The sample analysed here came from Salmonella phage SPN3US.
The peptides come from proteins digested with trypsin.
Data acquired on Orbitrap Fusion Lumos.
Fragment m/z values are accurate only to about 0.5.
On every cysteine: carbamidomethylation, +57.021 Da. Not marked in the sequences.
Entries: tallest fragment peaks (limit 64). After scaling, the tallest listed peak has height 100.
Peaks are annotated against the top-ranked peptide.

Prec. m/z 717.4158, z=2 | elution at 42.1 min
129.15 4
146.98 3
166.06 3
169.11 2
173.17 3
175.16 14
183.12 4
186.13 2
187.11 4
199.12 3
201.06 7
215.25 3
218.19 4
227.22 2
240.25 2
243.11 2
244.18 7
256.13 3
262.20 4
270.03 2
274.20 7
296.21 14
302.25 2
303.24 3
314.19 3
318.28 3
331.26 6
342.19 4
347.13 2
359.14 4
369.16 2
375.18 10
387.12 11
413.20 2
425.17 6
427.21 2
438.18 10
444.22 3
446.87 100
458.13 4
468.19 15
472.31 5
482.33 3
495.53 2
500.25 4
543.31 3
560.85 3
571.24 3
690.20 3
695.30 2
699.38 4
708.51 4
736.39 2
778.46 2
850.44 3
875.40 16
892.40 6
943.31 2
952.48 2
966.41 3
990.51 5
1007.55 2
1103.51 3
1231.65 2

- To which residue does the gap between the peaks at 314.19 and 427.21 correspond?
  The separation is 113.02, consistent with leucine or isoleucine (L/I) at residue mass 113.08.

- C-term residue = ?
  R = arginine.

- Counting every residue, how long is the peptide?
  Length: 13 residues.

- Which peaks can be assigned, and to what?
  [(175.16, "y1"), (274.20, "y2"), (468.19, "y4"), (892.40, "y8"), (446.87, "y8^2"), (1007.55, "y9"), (201.06, "b2"), (314.19, "b3"), (427.21, "b4"), (966.41, "b9"), (256.13, "y2-18"), (778.46, "y7-17"), (875.40, "y8-17"), (990.51, "y9-17"), (1103.51, "y10-17"), (183.12, "b2-18"), (296.21, "b3-18"), (736.39, "b7-17"), (173.17, "a2")]

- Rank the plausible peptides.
  VTIIDPNGRPPVR (99%)

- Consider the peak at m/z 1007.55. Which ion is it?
  Ion y9 is the peak at m/z 1007.55: the last 9 residues (DPNGRPPVR), charge 1+.

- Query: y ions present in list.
  y1, y2, y4, y8 and y9.

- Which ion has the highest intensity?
  m/z 446.87 corresponds to y8^2, i.e. the last 8 residues (PNGRPPVR), charge 2+.

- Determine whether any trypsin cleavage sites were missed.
  No missed sites.